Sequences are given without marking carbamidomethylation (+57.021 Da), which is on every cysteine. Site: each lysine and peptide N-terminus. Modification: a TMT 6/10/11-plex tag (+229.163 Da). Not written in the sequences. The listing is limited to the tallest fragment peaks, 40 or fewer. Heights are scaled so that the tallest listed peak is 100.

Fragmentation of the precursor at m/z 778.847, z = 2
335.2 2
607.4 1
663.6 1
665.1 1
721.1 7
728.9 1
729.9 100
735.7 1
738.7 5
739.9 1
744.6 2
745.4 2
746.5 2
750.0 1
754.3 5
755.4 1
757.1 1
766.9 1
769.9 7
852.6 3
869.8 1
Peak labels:
607.4 → b5-H3PO4
754.3 → b6-H3PO4
729.9 → precursor-H3PO4 2+
769.9 → precursor-H2O 2+
755.4 → b6-H3PO4 isotope
Candidates:
* GHGGS(ph)FIQECR: 90%
Chemical formula: C59[13C]4H99N19[15N]O22PS
Calculated mass: 1555.6806 Da
Share of listed intensity explained: 77%
Cleavages seen: 0 of 10
Protein match: Prickle-like protein 2 (Prickle2, Q80Y24)
Residues: 459-469
Species: Mus musculus
Order not fixed by the main ion series: G1-R11

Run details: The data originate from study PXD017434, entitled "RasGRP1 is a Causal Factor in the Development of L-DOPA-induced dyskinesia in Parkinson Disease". Sample source (organism): Mus musculus. Striatum lysed in RIPA, acetone precipitated, reduced/alkylated, trypsin digested, TMT labelled and pooled; phosphopeptides enriched with Fe-NTA; nanoLC on PepMap C18 (240 min gradient), Orbitrap Fusion SPS-MS3. Conditions of this sample: material: striatum; treatment: L-DOPA; extract: phosphopeptide enrichment (Fe-NTA). Proteins were digested with trypsin. MS instrument: Orbitrap Fusion | fragmentation: CID. Fragment m/z values are accurate only to about 0.5.